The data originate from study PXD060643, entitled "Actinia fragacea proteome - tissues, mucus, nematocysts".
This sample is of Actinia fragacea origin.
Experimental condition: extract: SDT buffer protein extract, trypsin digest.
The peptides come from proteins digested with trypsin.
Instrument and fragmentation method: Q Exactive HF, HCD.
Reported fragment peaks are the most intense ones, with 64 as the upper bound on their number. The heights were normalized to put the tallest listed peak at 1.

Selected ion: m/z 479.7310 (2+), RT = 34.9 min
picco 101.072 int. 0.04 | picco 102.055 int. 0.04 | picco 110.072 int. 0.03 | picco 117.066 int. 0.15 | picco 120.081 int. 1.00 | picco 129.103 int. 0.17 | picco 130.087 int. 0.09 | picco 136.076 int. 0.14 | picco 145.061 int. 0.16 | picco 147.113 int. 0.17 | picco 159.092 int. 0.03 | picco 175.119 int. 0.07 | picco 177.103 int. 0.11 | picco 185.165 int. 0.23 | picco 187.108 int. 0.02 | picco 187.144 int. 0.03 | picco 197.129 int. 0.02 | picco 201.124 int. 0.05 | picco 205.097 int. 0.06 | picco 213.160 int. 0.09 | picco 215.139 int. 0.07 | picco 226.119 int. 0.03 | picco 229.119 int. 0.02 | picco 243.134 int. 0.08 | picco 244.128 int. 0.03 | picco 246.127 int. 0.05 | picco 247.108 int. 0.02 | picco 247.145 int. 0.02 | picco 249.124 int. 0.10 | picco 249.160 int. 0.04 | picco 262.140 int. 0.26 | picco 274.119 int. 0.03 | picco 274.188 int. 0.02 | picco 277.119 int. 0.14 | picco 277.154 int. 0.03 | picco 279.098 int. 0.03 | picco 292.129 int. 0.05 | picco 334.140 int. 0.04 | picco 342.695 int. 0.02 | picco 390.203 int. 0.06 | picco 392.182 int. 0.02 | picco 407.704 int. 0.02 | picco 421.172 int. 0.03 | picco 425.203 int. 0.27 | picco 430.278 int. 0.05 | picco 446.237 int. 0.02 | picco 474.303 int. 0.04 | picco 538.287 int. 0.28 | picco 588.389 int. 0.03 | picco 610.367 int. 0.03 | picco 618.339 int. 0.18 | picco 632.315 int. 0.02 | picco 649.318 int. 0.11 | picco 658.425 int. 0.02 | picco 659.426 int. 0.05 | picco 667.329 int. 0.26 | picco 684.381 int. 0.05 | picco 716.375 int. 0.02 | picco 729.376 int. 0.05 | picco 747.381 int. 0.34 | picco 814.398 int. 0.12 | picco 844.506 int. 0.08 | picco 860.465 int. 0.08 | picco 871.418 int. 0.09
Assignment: SGFELYDK, firm, 99%
Modifications: none
Molecular formula: C44H63N9O15
Monoisotopic mass: 957.4444 Da
Error: +3.2 ppm
From protein: Sushi, von Willebrand factor type A, EGF and pentraxin domain-containing protein 1-like (LOC116291843, A0A6P8HQJ2)
Location: 366-373
Stretches of unproven order: none
Marked peaks:
147.113  y1 +K
262.140  y2 +D
425.203  y3 +Y
538.287  y4 +L
667.329  y5 +E
814.398  y6 +F
407.704  y6 2+
871.418  y7 +G
145.061  b2 +SG
292.129  b3 +F
421.172  b4 +E
129.103  y1-H2O
130.087  y1-NH3
244.128  y2-H2O
649.318  y5-H2O
274.119  b3-H2O
117.066  a2
177.103  int GF-CO
205.097  int GF
215.139  int EL-CO
243.134  int EL
249.124  int FE-CO
249.160  int LY-CO
277.119  int FE
277.154  int LY
279.098  int YD
334.140  int GFE
390.203  int FEL
392.182  int LYD
102.055  imm E
120.081  imm F
136.076  imm Y